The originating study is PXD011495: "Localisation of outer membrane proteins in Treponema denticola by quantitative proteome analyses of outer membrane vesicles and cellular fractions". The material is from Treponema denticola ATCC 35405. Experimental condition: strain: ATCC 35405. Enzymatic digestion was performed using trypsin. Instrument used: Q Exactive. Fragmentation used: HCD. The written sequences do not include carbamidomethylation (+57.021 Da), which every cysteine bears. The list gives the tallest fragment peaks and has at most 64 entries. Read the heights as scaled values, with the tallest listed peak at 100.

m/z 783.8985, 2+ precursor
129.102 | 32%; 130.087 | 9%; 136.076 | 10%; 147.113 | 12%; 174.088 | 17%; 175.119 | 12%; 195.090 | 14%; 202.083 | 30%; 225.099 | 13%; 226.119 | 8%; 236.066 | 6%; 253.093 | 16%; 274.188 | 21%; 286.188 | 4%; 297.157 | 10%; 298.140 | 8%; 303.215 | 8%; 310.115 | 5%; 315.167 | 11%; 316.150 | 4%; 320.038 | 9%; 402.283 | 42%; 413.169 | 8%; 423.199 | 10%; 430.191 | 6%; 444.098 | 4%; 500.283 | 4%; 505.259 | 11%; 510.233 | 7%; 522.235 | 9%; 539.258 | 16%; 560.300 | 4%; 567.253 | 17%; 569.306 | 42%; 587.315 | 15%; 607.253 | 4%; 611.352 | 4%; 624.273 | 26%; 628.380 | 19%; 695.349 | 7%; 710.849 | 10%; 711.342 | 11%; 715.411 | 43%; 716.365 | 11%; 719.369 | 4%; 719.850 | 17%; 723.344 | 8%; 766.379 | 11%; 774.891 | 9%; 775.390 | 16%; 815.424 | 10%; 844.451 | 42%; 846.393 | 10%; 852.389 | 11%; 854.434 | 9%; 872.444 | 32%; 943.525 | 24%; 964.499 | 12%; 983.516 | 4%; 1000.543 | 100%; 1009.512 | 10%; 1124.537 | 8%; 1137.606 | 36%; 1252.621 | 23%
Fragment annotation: 147.11 (y1 +K), 303.22 (y2 +R), 402.28 (y3 +V), 628.38 (y5 +PE), 715.41 (y6 +S), 844.45 (y7 +E), 943.53 (y8 +V), 1000.54 (y9 +G), 1137.61 (y10 +H), 569.31 (y10^2+), 1252.62 (y11 +D), 202.08 (b2 +NS), 315.17 (b3 +L), 430.19 (b4 +D), 567.25 (b5 +H), 624.27 (b6 +G), 723.34 (b7 +V), 852.39 (b8 +E), 710.85 (b13^2+), 129.10 (y1-H2O), 130.09 (y1-NH3), 286.19 (y2-NH3), 611.35 (y5-NH3), 983.52 (y9-NH3), 560.30 (y10-H2O^2+), 297.16 (b3-H2O), 298.14 (b3-NH3), 413.17 (b4-NH3), 607.25 (b6-NH3), 510.23 (b10-NH3^2+), 174.09 (a2), 539.26 (a5), 695.35 (a7), 774.89 (prec-H2O^2+), 775.39 (prec-NH3^2+), 195.09 (internal-HG), 225.10 (internal-DH-CO), 253.09 (internal-DH), 310.12 (internal-DHG), 316.15 (internal-SLD), 423.20 (internal-LDHG)
Leading candidate: NSLDHGVESPEVRK
Confidence in the match: high, 99%
Alternative assignments: -
Modified residues: none
Elemental formula: C65H107N21O24
Precursor error: +1.7 ppm
Share of listed intensity explained: 74%
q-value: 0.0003
Protein: Chemotaxis protein CheA (cheA, F7IW68)
Location: 520-533
Taxon: Treponema denticola
Measured neutral mass: 1565.782 Da
Order not shown by the fragments: N1-S2, P10-E11